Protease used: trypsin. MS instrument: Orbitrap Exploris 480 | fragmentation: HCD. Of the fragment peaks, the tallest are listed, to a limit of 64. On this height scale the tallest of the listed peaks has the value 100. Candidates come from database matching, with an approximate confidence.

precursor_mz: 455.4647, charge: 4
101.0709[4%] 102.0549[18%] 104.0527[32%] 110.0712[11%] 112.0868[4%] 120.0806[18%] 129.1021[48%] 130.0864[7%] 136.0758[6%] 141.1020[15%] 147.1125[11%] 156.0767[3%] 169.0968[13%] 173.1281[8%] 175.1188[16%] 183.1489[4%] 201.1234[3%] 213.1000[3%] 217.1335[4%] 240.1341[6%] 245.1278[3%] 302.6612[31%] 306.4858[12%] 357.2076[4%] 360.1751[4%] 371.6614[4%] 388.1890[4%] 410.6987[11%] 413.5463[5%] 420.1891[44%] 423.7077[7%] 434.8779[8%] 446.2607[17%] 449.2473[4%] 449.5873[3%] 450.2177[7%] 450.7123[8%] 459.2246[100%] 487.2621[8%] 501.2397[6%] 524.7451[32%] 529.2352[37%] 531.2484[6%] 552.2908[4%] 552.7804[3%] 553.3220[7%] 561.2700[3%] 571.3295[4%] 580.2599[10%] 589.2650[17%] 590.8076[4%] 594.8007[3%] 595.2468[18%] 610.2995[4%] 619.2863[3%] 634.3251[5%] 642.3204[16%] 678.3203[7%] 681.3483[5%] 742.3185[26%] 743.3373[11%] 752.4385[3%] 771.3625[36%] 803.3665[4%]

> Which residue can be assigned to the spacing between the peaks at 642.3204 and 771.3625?
The distance between the peaks is 129.0421, which fits the residue mass of glutamate (E), 129.0426.

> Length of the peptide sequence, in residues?
The peptide has 15 residues.

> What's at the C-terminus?
Arginine [R].

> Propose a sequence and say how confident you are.
NREEIEMPTDSRGER
Estimated confidence: 0.99
Not ruled out: none found

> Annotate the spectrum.
175.12: y1+, 302.66: y5++, 360.18: y6++, 410.70: y7++, 459.22: y8++, 306.49: y8+++, 524.75: y9++, 589.27: y10++, 529.24: b4+, 642.32: b5+, 771.36: b6+, 803.37: y7-NH3+, 450.22: y8-H2O++, 450.71: y8-NH3++, 580.26: y10-H2O++, 501.24: a4+, 102.05: E immonium, 104.05: M immonium, 112.09: R-NH3 immonium

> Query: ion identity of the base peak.
At m/z 459.2246: y8++, corresponding to the last 8 residues (PTDSRGER), charge 2+.